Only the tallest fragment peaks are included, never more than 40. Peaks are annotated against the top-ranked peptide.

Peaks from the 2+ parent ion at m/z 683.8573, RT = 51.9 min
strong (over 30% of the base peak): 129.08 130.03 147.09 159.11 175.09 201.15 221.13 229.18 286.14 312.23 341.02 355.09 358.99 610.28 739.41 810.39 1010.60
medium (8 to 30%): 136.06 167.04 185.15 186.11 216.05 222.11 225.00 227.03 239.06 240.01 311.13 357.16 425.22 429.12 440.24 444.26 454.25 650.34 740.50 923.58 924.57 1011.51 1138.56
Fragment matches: y1 175.09; a2 201.15; b2 229.18; b3 286.14; y2 312.23; b4 357.16; b5 444.26; y4 454.25; y6 610.28; y7 739.41; y7 isotope 740.50; y8 810.39; y9 923.58; y9 isotope 924.57; y10 1010.60; y10 isotope 1011.51; y12 1138.56
Proposed sequence: DLGASLAEGVAAHR, 99%
Formula: C57H95N19O20; Mass error: -0.0 ppm; Bond coverage: 10 of 13; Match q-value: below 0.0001; Source protein: Methionine synthase, vitamin-B12 independent (MSMEG_2359, A0QUW4); Protein positions: 138-151; Neutral mass: 1365.700 Da

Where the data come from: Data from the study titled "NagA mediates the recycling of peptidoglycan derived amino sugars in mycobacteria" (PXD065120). The origin of the sample is Mycolicibacterium smegmatis. Sample conditions: material: whole cells; medium: Middlebrook 7H9; time: mid-exponential phase (OD600 0.8); genotype: nagA deletion mutant. Protein cleavage by trypsin. The peptides were measured on Orbitrap Fusion. MS2 resolution: low (0.5 m/z tolerance).